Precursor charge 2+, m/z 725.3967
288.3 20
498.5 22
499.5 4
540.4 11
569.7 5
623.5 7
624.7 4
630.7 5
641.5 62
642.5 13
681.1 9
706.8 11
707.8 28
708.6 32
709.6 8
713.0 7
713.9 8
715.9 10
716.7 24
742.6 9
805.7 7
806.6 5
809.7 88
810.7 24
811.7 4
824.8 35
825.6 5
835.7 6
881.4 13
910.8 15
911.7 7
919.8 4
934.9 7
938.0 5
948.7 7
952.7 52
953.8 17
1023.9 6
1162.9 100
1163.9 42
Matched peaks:
b11+	1162.9
y8+	809.7
b6+	641.5
b9+	952.7
b11+ iso1	1163.9
y7+	708.6
y8+ iso1	810.7
parent-H2O++	716.7
y5+	498.5
y3+	288.3
b9+ iso1	953.8
y9+	910.8
b6+ iso1	642.5
b5+	540.4
b7+	742.6
y7+ iso1	709.6
b6-H2O+	623.5
y9+ iso1	911.7
y10+	1023.9
y5+ iso1	499.5
Putative peptide: APEELTTPLPLPTA, probable
Modifications: none; Chemical formula: C66H108N14O22; Precursor error: +1.8 ppm; Order not fixed by the main ion series: A1-E4, P8-L9, P10-L11, P12-A14

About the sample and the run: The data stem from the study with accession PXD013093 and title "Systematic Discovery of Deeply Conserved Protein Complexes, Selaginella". The sample under study is from Selaginella moellendorffii. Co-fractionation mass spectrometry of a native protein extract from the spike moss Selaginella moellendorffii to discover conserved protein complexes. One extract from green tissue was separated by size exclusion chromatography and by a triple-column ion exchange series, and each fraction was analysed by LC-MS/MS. Cleavage enzyme: trypsin. Spectrometer: Orbitrap Fusion Lumos. Fragment masses are of low resolution, good to about 0.5 m/z.